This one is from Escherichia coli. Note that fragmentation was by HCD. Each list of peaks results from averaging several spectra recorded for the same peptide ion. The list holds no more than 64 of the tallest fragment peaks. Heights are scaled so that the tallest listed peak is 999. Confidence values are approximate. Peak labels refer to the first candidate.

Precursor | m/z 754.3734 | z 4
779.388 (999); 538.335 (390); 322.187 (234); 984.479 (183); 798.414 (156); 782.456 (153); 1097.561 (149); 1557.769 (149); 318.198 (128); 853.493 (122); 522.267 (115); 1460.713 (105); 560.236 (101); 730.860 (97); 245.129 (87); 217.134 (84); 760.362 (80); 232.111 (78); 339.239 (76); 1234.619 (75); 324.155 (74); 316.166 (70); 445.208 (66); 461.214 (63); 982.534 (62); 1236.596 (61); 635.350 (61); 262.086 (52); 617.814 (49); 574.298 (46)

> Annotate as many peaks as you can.
int(PF-CO) (217.13), int(PF) (245.13), int(TC[Carbamidomethyl]) (262.09), int(PFA) (316.17), b7^2+ (318.20), y2 (322.19), int(PPE) (324.16), int(KPI) (339.24), int(PFAE) (445.21), int(PPEH) (461.21), y4 (522.27), b6 (538.34), int(PFAED) (560.24), int(PPEHL) (574.30), y10^2+ (617.81), y5 (635.35), y12^2+ (730.86), y13^2+ (779.39), b8 (782.46), y6 (798.41), b9 (853.49), b10 (982.53), y8 (984.48), b11 (1097.56), y10 (1234.62), y12 (1460.71), y13 (1557.77)

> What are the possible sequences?
GAAKPIPFAEDTC[Carbamidomethyl]VPPEHLADYIAEFR
ID confidence: confident, 99%
Competing matches: none

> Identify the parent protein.
D-2-hydroxyglutarate dehydrogenase (ydiJ, P77748), residues 414 to 440.

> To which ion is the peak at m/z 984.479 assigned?
The peak at m/z 984.479 belongs to y8, i.e. the last 8 residues (ADYIAEFR), charge 1+.

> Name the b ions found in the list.
b6, b7, b8, b9, b10 and b11.

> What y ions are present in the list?
y2, y4, y5, y6, y8, y10, y12 and y13.